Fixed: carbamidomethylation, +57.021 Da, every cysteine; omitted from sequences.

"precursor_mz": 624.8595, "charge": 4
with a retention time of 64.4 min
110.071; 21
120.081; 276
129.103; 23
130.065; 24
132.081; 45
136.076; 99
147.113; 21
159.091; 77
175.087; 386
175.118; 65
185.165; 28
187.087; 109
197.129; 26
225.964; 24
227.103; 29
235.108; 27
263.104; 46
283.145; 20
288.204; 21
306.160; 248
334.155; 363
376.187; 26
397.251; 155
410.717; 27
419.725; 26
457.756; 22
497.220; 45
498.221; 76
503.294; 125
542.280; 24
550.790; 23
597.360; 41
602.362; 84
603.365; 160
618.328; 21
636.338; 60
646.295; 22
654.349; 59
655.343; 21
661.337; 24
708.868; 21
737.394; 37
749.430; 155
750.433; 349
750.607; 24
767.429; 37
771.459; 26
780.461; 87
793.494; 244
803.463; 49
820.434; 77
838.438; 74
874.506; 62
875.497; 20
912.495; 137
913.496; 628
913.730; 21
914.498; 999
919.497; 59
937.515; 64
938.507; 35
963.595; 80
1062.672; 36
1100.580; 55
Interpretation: TTQLHGVTVPEGTLVGIPVSLLHK
Posterior probability: 0.90
Mods: none
Molecular formula: C113H190N30O33
Monoisotopic mass: 2495.4112 Da
Intensity explained: 18%
Measured neutral mass: 2495.409 Da
Annotated peaks: 110.071 imm. H, 129.103 y1-H2O, 147.113 y1, 397.251 y3, 410.717 b8-H2O++, 419.725 b8++, 597.360 y5, 661.337 b13++, 708.868 b14-H2O++, 737.394 b7, 767.429 b15++, 771.459 y15-H2O++, 780.461 y15++, 793.494 y7, 820.434 b8-H2O, 838.438 b8, 919.497 b9-H2O, 937.515 b9, 963.595 y9, 1062.672 y10
Likely co-fragmented peptide: FWYFVSQLR, 2+, precursor 623.32. Ions: 175.118 y1, 288.204 y2, 334.155 b2, 497.220 b3, 503.294 y4, 602.362 y5, 749.430 y6, 912.495 y7

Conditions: Sample organism: Scophthalmus maximus. enzyme=trypsin. Which instrument and fragmentation? Q Exactive HF and HCD.